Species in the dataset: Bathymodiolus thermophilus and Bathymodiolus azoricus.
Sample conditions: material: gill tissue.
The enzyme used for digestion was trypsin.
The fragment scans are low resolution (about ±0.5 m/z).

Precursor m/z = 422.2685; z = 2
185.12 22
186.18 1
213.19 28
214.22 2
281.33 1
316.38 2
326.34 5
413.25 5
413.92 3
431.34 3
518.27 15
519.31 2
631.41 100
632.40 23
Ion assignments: 431.34 [y4] | 518.27 [y5 +S] | 631.41 [y6 +I] | 316.38 [y6²⁺] | 213.19 [b2 +VI] | 326.34 [b3 +I] | 185.12 [a2] | 519.31 [y5 iso1] | 632.40 [y6 iso1]
Assignment: VIISLNGK
Conf.: very likely, 90%
PTMs: none
Formula: C38H70N10O11
Theoretical neutral mass: 842.5226 Da
Matched intensity: 94%
Backbone bonds with an ion: 3 of 7
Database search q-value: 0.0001
Precursor neutral mass: 842.522 Da